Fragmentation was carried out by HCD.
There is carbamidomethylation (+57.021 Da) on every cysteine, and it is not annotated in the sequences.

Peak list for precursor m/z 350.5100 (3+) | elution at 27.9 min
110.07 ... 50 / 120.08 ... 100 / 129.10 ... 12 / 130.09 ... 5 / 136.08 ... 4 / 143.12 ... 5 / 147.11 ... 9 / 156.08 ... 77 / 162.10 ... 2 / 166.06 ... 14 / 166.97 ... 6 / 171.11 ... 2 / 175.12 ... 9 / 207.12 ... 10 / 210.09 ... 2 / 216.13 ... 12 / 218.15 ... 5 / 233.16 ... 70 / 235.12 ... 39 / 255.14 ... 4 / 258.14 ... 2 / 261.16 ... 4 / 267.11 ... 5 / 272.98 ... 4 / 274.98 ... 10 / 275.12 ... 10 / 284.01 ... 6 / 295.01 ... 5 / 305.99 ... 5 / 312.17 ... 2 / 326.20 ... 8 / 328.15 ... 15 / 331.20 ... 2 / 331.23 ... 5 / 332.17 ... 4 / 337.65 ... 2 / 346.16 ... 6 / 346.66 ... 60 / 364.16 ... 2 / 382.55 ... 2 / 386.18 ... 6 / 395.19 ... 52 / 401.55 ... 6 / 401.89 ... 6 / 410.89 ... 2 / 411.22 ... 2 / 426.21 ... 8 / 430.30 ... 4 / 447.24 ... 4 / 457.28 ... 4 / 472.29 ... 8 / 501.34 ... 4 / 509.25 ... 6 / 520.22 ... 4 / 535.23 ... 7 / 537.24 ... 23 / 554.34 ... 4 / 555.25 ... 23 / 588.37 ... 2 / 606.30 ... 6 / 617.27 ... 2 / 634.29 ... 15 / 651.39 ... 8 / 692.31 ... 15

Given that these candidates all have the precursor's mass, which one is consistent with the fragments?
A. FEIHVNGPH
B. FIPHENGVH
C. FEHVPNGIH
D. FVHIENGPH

FIPHENGVH, labeled B. A count of matched b and y ions gives 1 for A, 9 for B, 1 for C and 1 for D.

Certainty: near certain
Matched peaks: 110.07 -> immonium H, 120.08 -> immonium F, 156.08 -> y1, 207.12 -> PH-CO internal, 233.16 -> a2, 235.12 -> PH internal, 255.14 -> y2, 261.16 -> b2, 267.11 -> HE internal, 312.17 -> y3, 337.65 -> y6-H2O^2+, 346.66 -> y6^2+, 364.16 -> PHE internal, 386.18 -> y7-H2O^2+, 395.19 -> y7^2+, 426.21 -> y4, 535.23 -> PHENG internal, 537.24 -> y5-H2O, 555.25 -> y5, 606.30 -> b5-H2O, 634.29 -> PHENGV internal, 692.31 -> y6